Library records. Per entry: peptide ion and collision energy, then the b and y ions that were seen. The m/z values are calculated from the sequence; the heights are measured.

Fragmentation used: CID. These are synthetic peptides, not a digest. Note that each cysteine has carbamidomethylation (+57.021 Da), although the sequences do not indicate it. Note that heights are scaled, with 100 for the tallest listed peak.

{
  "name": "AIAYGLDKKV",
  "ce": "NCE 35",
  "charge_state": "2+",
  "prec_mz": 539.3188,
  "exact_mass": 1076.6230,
  "peaks": [[185.128, 8, "b2+"], [246.181, 12, "y2+"], [256.166, 10, "b3+"], [301.697, 3, "y5++"], [330.208, 2, "y6++"], [374.276, 26, "y3+"], [411.740, 3, "y7++"], [416.732, 10, "b8++"], [419.229, 3, "b4+"], [447.258, 49, "y8++"], [476.250, 9, "b5+"], [480.779, 100, "b9++"], [489.303, 52, "y4+"], [503.800, 24, "y9++"], [589.334, 9, "b6+"], [602.387, 5, "y5+"], [659.409, 16, "y6+"], [704.361, 15, "b7+"], [822.472, 12, "y7+"], [832.456, 38, "b8+"], [893.509, 21, "y8+"], [960.551, 15, "b9+"]]
}

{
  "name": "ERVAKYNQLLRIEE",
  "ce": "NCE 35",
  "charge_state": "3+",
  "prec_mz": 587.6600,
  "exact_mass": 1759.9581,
  "peaks": [[277.103, 30, "y2+"], [286.151, 11, "b2+"], [292.679, 5, "b5++"], [330.190, 5, "y5++"], [374.211, 16, "b6++"], [385.219, 11, "b3+"], [386.732, 11, "y6++"], [431.233, 11, "b7++"], [456.257, 30, "b4+"], [495.262, 34, "b8++"], [507.783, 55, "y8++"], [546.288, 39, "y4+"], [551.804, 16, "b9++"], [584.352, 2, "b5+"], [608.346, 7, "b10++"], [653.362, 14, "y10++"], [659.372, 100, "y5+"], [686.396, 30, "b11++"], [688.880, 11, "y11++"], [738.414, 14, "y12++"], [742.938, 23, "b12++"], [747.415, 16, "b6+"], [772.456, 77, "y6+"], [807.460, 55, "b13++"], [816.465, 7, "y13++"], [861.458, 7, "b7+"], [900.515, 23, "y7+"], [989.516, 7, "b8+"], [1014.558, 14, "y8+"]]
}

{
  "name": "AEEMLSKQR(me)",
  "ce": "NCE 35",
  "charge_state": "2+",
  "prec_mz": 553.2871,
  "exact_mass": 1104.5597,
  "peaks": [[189.135, 12, "y1+"], [201.087, 22, "b2+"], [266.664, 3, "y4++"], [317.193, 21, "y2+"], [323.206, 4, "y5++"], [330.130, 28, "b3+"], [388.726, 29, "y6++"], [445.288, 27, "y3+"], [453.247, 90, "y7++"], [461.170, 19, "b4+"], [517.769, 23, "y8++"], [532.320, 100, "y4+"], [574.254, 6, "b5+"], [645.404, 69, "y5+"], [661.286, 4, "b6+"], [776.445, 41, "y6+"], [789.381, 2, "b7+"], [905.487, 29, "y7+"], [917.440, 7, "b8+"]]
}

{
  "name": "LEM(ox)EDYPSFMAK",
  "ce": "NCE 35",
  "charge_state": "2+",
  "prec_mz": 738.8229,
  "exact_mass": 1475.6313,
  "peaks": [[218.150, 2, "y2+"], [243.134, 4, "b2+"], [349.190, 8, "y3+"], [390.169, 9, "b3+"], [496.259, 5, "y4+"], [519.212, 6, "b4+"], [583.291, 6, "y5+"], [617.760, 100, "y10++"], [634.239, 20, "b5+"], [680.344, 96, "y6+"], [682.281, 11, "y11++"], [797.302, 24, "b6+"], [843.407, 40, "y7+"], [894.355, 2, "b7+"], [958.434, 26, "y8+"], [981.387, 2, "b8+"], [1087.476, 26, "y9+"], [1128.455, 5, "b9+"], [1234.512, 17, "y10+"], [1259.496, 7, "b10+"], [1330.533, 6, "b11+"]]
}

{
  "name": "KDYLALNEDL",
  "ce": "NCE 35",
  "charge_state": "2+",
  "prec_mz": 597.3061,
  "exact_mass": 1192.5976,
  "peaks": [[244.129, 18, "b2+"], [247.129, 12, "y2+"], [296.160, 9, "b5++"], [376.171, 11, "y3+"], [407.193, 12, "b3+"], [409.724, 5, "b7++"], [474.245, 12, "b8++"], [490.214, 73, "y4+"], [520.277, 43, "b4+"], [531.759, 21, "b9++"], [591.314, 41, "b5+"], [603.298, 4, "y5+"], [674.336, 34, "y6+"], [704.398, 100, "b6+"], [787.420, 11, "y7+"], [818.441, 16, "b7+"], [947.483, 20, "b8+"], [950.483, 4, "y8+"], [1062.510, 27, "b9+"], [1065.510, 4, "y9+"]]
}

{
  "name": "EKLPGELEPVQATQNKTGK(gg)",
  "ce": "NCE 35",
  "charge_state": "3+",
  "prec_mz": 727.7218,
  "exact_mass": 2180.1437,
  "peaks": [[258.145, 6, "b2+"], [261.156, 6, "y1+"], [318.177, 5, "y2+"], [371.229, 40, "b3+"], [395.214, 1, "y6++"], [419.225, 10, "y3+"], [445.738, 6, "y7++"], [468.282, 2, "b4+"], [481.257, 10, "y8++"], [497.266, 3, "b9++"], [525.303, 1, "b5+"], [545.286, 13, "y9++"], [546.800, 3, "b10++"], [547.320, 14, "y4+"], [594.820, 2, "y10++"], [610.830, 4, "b11++"], [643.347, 42, "y11++"], [646.348, 10, "b12++"], [654.346, 4, "b6+"], [661.363, 27, "y5+"], [696.872, 14, "b13++"], [707.868, 7, "y12++"], [760.901, 6, "b14++"], [764.410, 11, "y13++"], [767.430, 4, "b7+"], [789.421, 11, "y6+"], [817.923, 5, "b15++"], [857.442, 6, "y15++"], [881.970, 4, "b16++"], [890.469, 21, "y7+"], [896.472, 21, "b8+"], [905.968, 100, "y16++"], [932.494, 9, "b17++"], [961.005, 6, "b18++"], [961.506, 26, "y8+"], [962.510, 56, "y17++"], [1026.558, 1, "y18++"], [1089.565, 6, "y9+"], [1092.594, 8, "b10+"], [1220.652, 3, "b11+"], [1285.686, 3, "y11+"], [1291.689, 2, "b12+"], [1392.737, 2, "b13+"]]
}

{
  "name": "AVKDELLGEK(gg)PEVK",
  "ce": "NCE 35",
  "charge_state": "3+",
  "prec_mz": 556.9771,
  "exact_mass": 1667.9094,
  "peaks": [[171.113, 4, "b2+"], [246.181, 42, "y2+"], [272.142, 1, "b5++"], [299.208, 2, "b3+"], [328.684, 3, "b6++"], [357.711, 17, "y5++"], [375.224, 2, "y3+"], [385.226, 7, "b7++"], [413.737, 14, "b8++"], [414.235, 7, "b4+"], [422.232, 6, "y6++"], [450.743, 75, "y7++"], [472.277, 100, "y4+"], [478.258, 4, "b9++"], [507.285, 40, "y8++"], [543.277, 16, "b5+"], [599.327, 55, "b10++"], [628.348, 7, "y10++"], [647.854, 3, "b11++"], [656.361, 83, "b6+"], [685.862, 12, "y11++"], [712.375, 63, "b12++"], [714.414, 44, "y5+"], [749.909, 59, "y12++"], [761.909, 14, "b13++"], [769.445, 59, "b7+"], [799.443, 3, "y13++"], [826.467, 10, "b8+"], [843.457, 13, "y6+"], [900.479, 68, "y7+"], [955.509, 14, "b9+"], [1013.563, 4, "y8+"], [1126.647, 1, "y9+"], [1197.647, 3, "b10+"]]
}

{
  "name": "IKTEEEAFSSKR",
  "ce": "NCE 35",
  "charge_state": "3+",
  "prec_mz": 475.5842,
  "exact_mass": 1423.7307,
  "peaks": [[175.119, 1, "y1+"], [242.186, 6, "b2+"], [312.677, 3, "y5++"], [348.195, 7, "y6++"], [390.246, 2, "y3+"], [412.717, 2, "y7++"], [541.759, 5, "y9++"], [592.283, 100, "y10++"], [624.346, 4, "y5+"], [625.817, 1, "b11++"], [656.331, 14, "y11++"], [695.383, 2, "y6+"], [730.362, 2, "b6+"], [801.399, 2, "b7+"], [953.469, 1, "y8+"]]
}

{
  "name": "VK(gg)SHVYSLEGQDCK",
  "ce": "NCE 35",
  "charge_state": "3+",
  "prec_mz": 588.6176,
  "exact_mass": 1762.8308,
  "peaks": [[215.126, 1, "b3++"], [275.618, 1, "y4++"], [283.656, 5, "b4++"], [304.129, 2, "y5++"], [307.143, 32, "y2+"], [333.190, 18, "b5++"], [342.214, 6, "b2+"], [368.650, 2, "y6++"], [414.722, 45, "b6++"], [422.170, 10, "y3+"], [425.192, 7, "y7++"], [429.246, 2, "b3+"], [458.238, 33, "b7++"], [468.708, 3, "y8++"], [514.780, 40, "b8++"], [550.229, 40, "y4+"], [566.305, 38, "b4+"], [579.301, 53, "b9++"], [599.774, 2, "y10++"], [607.250, 100, "y5+"], [607.812, 27, "b10++"], [665.373, 34, "b5+"], [668.304, 2, "y11++"], [671.841, 16, "b11++"], [711.820, 15, "y12++"], [729.355, 43, "b12++"], [736.293, 75, "y6+"], [809.370, 8, "b13++"], [828.436, 11, "b6+"], [832.888, 7, "y13++"], [849.377, 22, "y7+"], [915.468, 10, "b7+"], [936.409, 40, "y8+"], [1028.552, 8, "b8+"], [1099.472, 16, "y9+"], [1157.595, 2, "b9+"]]
}